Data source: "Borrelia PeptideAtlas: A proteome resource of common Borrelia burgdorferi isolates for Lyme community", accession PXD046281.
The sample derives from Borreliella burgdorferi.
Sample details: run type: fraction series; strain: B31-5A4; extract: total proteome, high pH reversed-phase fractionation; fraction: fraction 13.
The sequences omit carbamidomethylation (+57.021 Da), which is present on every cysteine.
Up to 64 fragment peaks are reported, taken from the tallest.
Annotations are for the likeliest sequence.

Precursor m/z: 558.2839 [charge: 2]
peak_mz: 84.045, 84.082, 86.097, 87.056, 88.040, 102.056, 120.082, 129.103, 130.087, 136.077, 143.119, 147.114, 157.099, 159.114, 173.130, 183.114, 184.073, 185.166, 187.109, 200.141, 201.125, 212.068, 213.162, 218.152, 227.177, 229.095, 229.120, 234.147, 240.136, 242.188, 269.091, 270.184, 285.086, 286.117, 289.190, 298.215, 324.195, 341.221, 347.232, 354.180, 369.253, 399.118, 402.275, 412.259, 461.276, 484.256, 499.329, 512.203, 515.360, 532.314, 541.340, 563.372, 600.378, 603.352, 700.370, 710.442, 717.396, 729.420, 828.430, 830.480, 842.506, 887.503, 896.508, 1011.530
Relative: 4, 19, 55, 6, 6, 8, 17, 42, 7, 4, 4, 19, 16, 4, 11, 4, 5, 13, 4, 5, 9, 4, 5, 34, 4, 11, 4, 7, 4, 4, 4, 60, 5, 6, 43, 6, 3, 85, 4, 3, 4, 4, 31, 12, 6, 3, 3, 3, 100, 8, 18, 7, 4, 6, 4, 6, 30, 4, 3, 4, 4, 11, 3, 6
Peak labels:
- y1, 147.11
- y2, 218.15
- y3, 289.19
- b2, 270.18
- b3, 369.25
- y1-H2O, 129.10
- y1-NH3, 130.09
- y2-H2O, 200.14
- y2-NH3, 201.13
- a1, 143.12
- a2, 242.19
- immonium K-NH3, 84.08
- immonium N, 87.06
- immonium D, 88.04
Candidate sequences:
  (+42.01)-KVVDNNN(+0.98)AAK, 0.60
  (+42.01)-KVVDN(+0.98)NNAAK, 0.15
  (+42.01)-KVVDNN(+0.98)NAAK, 0.10
Same sequence; the site is what is uncertain.
Precursor neutral mass: 1114.553 Da